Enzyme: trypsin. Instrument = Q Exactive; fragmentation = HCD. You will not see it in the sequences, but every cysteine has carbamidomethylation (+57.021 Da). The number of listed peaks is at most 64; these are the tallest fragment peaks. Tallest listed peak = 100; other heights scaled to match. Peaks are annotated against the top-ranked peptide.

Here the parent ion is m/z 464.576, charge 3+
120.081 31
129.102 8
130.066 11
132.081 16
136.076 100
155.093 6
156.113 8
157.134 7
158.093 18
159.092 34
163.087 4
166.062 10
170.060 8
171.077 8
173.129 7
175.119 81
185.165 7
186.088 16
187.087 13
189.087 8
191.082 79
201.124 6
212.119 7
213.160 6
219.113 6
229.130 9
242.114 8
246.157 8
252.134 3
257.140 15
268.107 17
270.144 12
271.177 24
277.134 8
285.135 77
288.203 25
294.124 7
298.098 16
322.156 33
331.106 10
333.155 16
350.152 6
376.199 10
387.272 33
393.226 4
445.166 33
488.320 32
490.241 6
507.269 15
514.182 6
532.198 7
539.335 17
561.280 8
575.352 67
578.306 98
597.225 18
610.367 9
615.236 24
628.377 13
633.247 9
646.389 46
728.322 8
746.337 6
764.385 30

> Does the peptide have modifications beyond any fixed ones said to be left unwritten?
No, none to report.

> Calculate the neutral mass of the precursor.
That works out to 1390.706 Da: (m/z − 1.00728) × 3.

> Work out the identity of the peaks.
imm(F) 120.081
y(1)-NH3 158.093
ST-H2O internal 171.077
TV-CO internal 173.129
y(1) 175.119
VL-CO internal 185.165
ST internal 189.087
TV internal 201.124
VL internal 213.160
a(2) 257.140
y(2)-NH3 271.177
b(2) 285.135
y(2) 288.203
HC internal 298.098
y(3) 387.272
b(3) 445.166
y(4) 488.320
b(4)-H2O 514.182
b(4) 532.198
y(5) 575.352
b(5)-H2O 615.236
y(6)-H2O 628.377
b(5) 633.247
y(6) 646.389
b(6)-H2O 728.322
b(6) 746.337

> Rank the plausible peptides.
FHCSTLASTVLR
Estimated confidence: high, 99%
Lower-ranked matches: none found

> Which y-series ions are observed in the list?
y1, y2, y3, y4, y5 and y6.